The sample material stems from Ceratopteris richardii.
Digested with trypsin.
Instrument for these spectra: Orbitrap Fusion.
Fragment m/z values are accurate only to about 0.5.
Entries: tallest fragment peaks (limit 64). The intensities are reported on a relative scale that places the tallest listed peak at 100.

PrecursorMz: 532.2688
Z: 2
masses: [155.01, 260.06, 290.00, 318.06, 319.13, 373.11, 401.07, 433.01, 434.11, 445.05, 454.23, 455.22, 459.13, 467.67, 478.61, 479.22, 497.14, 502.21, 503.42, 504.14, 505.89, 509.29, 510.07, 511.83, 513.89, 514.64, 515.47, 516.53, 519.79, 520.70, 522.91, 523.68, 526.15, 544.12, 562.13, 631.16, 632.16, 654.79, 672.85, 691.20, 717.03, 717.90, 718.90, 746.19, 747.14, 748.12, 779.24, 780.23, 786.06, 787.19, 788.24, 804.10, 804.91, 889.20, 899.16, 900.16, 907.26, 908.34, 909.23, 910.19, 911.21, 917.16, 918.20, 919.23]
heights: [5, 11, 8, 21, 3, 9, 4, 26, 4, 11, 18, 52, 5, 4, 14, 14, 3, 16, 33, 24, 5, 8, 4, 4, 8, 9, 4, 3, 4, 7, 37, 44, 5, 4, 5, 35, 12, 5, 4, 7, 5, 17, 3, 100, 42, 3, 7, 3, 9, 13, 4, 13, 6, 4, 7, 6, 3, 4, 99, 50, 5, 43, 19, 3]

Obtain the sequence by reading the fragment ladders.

Taking the precursor at m/z 532.2688 with its charge of 2+, we get a neutral mass of 1062.523 Da.

y fragments, read from the C-terminus, starting with one water and one proton (19.018):
y2 260.06: +241.04 = possibly K/Q + L/I (order not shown)
y3 373.11: +113.05 = L/I
y4 502.21: +129.10 = E
y5 631.16: +128.95 = E
y6 746.19: +115.03 = D
y7 909.23: +163.04 = Y
What remains between the final y ion and the whole peptide (MH+)? 154.30 = possibly G + P (order not shown)

We read the b series from the N-terminus, starting from a proton (1.007):
b2 155.01: +154.00 = possibly G + P (order not shown)
b3 318.06: +163.05 = Y
b4 433.01: +114.95 = D
b5 562.13: +129.12 = E
b6 691.20: +129.07 = E
b7 804.10: +112.90 = L/I
b8 917.16: +113.06 = L/I
Subtracting water and the last b ion from MH+: 128.36 = K/Q

Putting the steps together: [154.00 Da]YDEELL(K/Q). This is not a full sequence. Each L may be isoleucine.

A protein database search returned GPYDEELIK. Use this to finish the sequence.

The gap of 154.00 is GP, calculated 154.074.
Its calculated mass is 1062.523 Da, and the precursor gives 1062.523.

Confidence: near certain
What each peak is: y(2) 260.06, y(3) 373.11, y(4) 502.21, y(5) 631.16, y(6) 746.19, y(7) 909.23, y(7)^2+ 455.22, y(8)^2+ 503.42, b(2) 155.01, b(3) 318.06, b(4) 433.01, b(5) 562.13, b(6) 691.20, b(7) 804.10, b(8) 917.16, b(5)-H2O 544.12, b(7)-H2O 786.06, b(8)-H2O 899.16, a(3) 290.00, prec-H2O^2+ 522.91, b(4) isotope 434.11, y(5) isotope 632.16, y(6) isotope 747.14, b(7) isotope 804.91, y(7) isotope 910.19, b(8) isotope 918.20